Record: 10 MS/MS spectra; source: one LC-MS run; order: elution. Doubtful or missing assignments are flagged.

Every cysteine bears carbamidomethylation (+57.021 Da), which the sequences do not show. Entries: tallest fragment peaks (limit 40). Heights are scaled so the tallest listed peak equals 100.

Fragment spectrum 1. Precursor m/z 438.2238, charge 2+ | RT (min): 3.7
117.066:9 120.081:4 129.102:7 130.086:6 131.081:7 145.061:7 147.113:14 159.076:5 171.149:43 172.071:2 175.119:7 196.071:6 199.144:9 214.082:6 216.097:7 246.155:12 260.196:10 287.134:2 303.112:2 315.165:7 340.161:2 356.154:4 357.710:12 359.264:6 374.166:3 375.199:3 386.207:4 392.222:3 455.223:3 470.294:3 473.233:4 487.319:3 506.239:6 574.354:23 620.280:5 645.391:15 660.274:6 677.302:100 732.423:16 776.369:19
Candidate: VVGNMEAR
Conf.: confident
Share of listed intensity explained: 52%
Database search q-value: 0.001
Neutral mass: 874.433 Da
Order taken from the database: none
Matched peaks:
y6	677.302
a2	171.149
y7	776.369
y2	246.155
b2	199.144
y1	175.119
y6-NH3	660.274
y4	506.239
y5	620.280
y3	375.199
int GNM	303.112
int GN	172.071

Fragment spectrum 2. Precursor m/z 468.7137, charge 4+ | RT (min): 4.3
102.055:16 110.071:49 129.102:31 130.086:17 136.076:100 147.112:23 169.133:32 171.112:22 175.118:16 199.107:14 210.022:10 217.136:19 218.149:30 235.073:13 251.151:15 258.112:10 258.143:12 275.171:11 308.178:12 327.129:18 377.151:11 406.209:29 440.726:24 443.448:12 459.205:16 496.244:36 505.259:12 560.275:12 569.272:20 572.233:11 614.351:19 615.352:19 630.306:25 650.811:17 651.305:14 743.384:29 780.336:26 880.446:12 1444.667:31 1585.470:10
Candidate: TPNDGSYEQHISHMQK
Conf.: confident
Share of listed intensity explained: 72%
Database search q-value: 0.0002
Neutral mass: 1870.826 Da
Order taken from the database: G5-S6, E8-Q9, S12-H13
Matched peaks:
Imm-Y	136.076
Imm-H	110.071
y8-NH3 2+	496.244
y1-H2O	129.102
y12	1444.667
y6	743.384
y3	406.209
y13 2+	780.336
y5	630.306
y7 2+	440.726
y1	147.112
a2	171.112
y9 2+	569.272
int PND	327.129
y10 2+	650.811
y1-NH3	130.086
Imm-E	102.055
int HI	251.151
b2	199.107
y2-NH3	258.143
y7	880.446
y9-H2O 2+	560.275
y15 4+	443.448
b6	572.233
y2	275.171

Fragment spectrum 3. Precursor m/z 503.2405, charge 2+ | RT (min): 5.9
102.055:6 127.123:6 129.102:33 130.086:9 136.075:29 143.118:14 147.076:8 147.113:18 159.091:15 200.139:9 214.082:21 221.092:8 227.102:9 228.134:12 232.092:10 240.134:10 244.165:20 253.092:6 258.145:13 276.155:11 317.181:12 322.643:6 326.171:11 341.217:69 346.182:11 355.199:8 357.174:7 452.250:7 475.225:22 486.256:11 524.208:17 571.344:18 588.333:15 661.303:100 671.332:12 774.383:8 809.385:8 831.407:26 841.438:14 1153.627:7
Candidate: SSGIWENGR
Conf.: confident
Share of listed intensity explained: 39%
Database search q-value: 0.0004
Neutral mass: 1004.466 Da
Order taken from the database: N7-R9
Matched peaks:
y5	661.303
y7	831.407
y4	475.225
b3-H2O	214.082
Imm-W	159.091
int SGI	258.145
y3	346.182
b3	232.092
int SGI-H2O	240.134
y6	774.383
a2	147.076
Imm-E	102.055
y5-NH3 2+	322.643

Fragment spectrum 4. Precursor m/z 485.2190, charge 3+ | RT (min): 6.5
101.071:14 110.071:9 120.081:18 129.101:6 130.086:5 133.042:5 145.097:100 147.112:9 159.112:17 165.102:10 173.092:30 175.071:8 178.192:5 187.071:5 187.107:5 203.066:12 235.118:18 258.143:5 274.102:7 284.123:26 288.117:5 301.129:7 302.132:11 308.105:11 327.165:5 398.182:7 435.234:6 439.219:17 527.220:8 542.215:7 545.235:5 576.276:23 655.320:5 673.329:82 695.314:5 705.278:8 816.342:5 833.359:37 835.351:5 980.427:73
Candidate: TADSVFCPHYEK
Conf.: confident
Share of listed intensity explained: 89%
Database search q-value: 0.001
Neutral mass: 1452.635 Da
Order taken from the database: T1-A2, S4-V5, Y10-E11
Matched peaks:
a2	145.097
y5	673.329
y7	980.427
y6	833.359
b2	173.092
int DSV-H2O	284.123
y4	576.276
Imm-F	120.081
int PH	235.118
int SV-CO	159.112
y3	439.219
int DS	203.066
int FC	308.105
int DSV	302.132
y1	147.112
Imm-H	110.071
int DS-CO	175.071
int PHYE	527.220
int PHY	398.182
int FCPH	542.215
int ADS	274.102
int HY	301.129
y1-H2O	129.101
y5-H2O	655.320
int AD	187.071
b3	288.117
Imm-C(cam)	133.042
int SV	187.107
y1-NH3	130.086
y2-H2O	258.143

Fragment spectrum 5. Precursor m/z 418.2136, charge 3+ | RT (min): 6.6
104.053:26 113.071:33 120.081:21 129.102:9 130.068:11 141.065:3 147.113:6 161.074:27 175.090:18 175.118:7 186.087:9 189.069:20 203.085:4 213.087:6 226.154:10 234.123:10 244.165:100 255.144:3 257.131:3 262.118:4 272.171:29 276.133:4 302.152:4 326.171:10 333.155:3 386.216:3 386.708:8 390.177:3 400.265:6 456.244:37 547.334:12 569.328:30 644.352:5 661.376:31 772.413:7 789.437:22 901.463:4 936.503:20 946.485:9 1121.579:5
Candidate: MANFQNFKPR
Conf.: confident
Share of listed intensity explained: 40%
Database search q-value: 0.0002
Neutral mass: 1251.619 Da
Order taken from the database: none
Matched peaks:
y5	661.376
y2	272.171
Imm-M	104.053
y6	789.437
Imm-F	120.081
y7	936.503
a2	175.090
y4	547.334
y6-NH3 2+	386.708
y6-NH3	772.413
y1	175.118
y3	400.265
y9	1121.579
y5-NH3	644.352
b2	203.085
y2-NH3	255.144
int ANF	333.155
int NFQ	390.177

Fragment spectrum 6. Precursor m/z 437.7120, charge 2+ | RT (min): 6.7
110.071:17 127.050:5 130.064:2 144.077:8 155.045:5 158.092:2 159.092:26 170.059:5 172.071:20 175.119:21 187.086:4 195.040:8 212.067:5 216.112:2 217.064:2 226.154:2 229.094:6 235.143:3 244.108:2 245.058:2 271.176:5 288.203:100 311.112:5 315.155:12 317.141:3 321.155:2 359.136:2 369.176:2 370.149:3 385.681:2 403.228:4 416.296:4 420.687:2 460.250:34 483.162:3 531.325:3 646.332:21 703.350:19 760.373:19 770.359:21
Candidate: NGGWGDIR
Conf.: confident
Share of listed intensity explained: 76%
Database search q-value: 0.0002
Neutral mass: 873.409 Da
Order taken from the database: none
Matched peaks:
y2	288.203
y4	460.250
Imm-W	159.092
y5	646.332
y1	175.119
b2	172.071
y6	703.350
y7	760.373
y5-NH3 2+	315.155
a2	144.077
b3	229.094
b2-NH3	155.045
b3-NH3	212.067
y2-NH3	271.176
y3	403.228
int GW-CO	216.112
int WGD	359.136
int GW	244.108
y1-NH3	158.092

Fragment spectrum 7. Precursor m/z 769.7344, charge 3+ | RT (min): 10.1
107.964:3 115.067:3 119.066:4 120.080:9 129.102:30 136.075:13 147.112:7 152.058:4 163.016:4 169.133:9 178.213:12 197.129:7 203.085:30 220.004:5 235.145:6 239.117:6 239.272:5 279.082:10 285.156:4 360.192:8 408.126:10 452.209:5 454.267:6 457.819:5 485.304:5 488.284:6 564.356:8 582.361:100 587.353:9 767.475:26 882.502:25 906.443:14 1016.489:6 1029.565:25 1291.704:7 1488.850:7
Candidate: MM[+15.9949]ENGIKPVYVFDGKPPQLK
Conf.: tentative
Could also be: M[+15.9949]MENGIKPVYVFDGKPPQLK [tentative]
Too few site-determining ions to place the modification firmly.
Neutral mass: 2306.181 Da
Matched peaks (top candidate):
y5	582.361
y1-H2O	129.102
y7	767.475
y9	1029.565
y8	882.502
Imm-Y	136.075
b2	279.082
b3	408.126
int PV-CO	169.133
Imm-F	120.080
int PVY	360.192
y11	1291.704
int PV	197.129
y1	147.112
b9	1016.489
int KPVY	488.284
y4	485.304
int NGI	285.156

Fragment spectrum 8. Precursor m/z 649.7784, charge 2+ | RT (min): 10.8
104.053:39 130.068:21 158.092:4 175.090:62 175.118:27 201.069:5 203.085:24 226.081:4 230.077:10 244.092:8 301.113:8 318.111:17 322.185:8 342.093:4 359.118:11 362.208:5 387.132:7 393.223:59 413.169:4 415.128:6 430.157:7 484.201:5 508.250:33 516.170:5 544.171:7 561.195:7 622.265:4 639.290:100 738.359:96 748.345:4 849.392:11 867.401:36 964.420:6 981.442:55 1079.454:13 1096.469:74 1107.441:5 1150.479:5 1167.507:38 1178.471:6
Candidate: MADNEVMDAFR
Conf.: confident
Share of listed intensity explained: 90%
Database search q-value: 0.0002
Neutral mass: 1297.542 Da
Order taken from the database: none
Matched peaks:
y5	639.290
y6	738.359
y9	1096.469
a2	175.090
y3	393.223
y8	981.442
Imm-M	104.053
y10	1167.507
y7	867.401
y4	508.250
y1	175.118
b2	203.085
b3	318.111
int DNE	359.118
y7-H2O	849.392
int DN	230.077
int NE	244.092
y2	322.185
int ADN	301.113
b5-NH3	544.171
int ADNE	430.157
b5	561.195
b4-NH3	415.128
y8-NH3	964.420
y10-NH3	1150.479
int NE-H2O	226.081
y1-NH3	158.092
y5-NH3	622.265

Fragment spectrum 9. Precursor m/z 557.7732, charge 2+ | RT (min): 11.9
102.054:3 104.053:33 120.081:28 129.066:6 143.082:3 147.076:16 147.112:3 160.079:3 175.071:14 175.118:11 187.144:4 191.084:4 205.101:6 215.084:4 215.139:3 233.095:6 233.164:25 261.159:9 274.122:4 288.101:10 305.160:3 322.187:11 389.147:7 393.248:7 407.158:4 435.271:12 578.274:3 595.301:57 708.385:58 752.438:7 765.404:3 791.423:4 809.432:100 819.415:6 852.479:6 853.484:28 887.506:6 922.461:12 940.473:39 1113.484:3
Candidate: SSMTLCLFR
Conf.: confident
Share of listed intensity explained: 85%
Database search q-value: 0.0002
Neutral mass: 1113.532 Da
Order taken from the database: none
Matched peaks:
y6	809.432
y5	708.385
y4	595.301
y7	940.473
Imm-M	104.053
Imm-F	120.081
int LF-CO	233.164
a2	147.076
b2	175.071
y3	435.271
y7-H2O	922.461
y2	322.187
y1	175.118
b3-H2O	288.101
int LF	261.159
b4-H2O	389.147
int MT	233.095
int MT-CO	205.101
int TL-CO	187.144
int MT-H2O	215.084
int LC	274.122
b4	407.158
y6-H2O	791.423
y2-NH3	305.160
y4-NH3	578.274
int TL	215.139

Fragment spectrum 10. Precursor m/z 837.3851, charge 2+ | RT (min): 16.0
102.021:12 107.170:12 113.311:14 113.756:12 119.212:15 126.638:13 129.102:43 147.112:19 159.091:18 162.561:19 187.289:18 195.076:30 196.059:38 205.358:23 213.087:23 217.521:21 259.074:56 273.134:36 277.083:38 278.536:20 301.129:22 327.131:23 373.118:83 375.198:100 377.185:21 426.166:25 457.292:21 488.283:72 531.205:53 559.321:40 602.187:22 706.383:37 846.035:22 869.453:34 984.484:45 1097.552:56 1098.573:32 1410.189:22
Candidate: EM[+15.9949]NWLDYFALGGNK
Conf.: confident
Share of listed intensity explained: 64%
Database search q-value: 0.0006
Neutral mass: 1672.756 Da
Order taken from the database: E1-M2, N3-W4, G11-N13
Matched peaks:
y4	375.198
b3-H2O	373.118
y5	488.283
y10	1097.552
b2-H2O	259.074
y9	984.484
y1-H2O	129.102
y6	559.321
b2	277.083
y7	706.383
int NW-CO	273.134
y8	869.453
int DYF	426.166
b3-CH4SO	327.131
b2-CH4SO	213.087
int NW	301.129
y1	147.112
Imm-W	159.091

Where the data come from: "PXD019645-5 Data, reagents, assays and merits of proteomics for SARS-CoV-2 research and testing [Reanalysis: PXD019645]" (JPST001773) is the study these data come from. Cell lysate digested and fractionated offline (about 48 fractions); fractions analysed by LC-MS/MS on an Orbitrap Fusion Lumos, processed with MaxQuant. The peptides come from proteins digested with trypsin. Instrument = Orbitrap Fusion Lumos.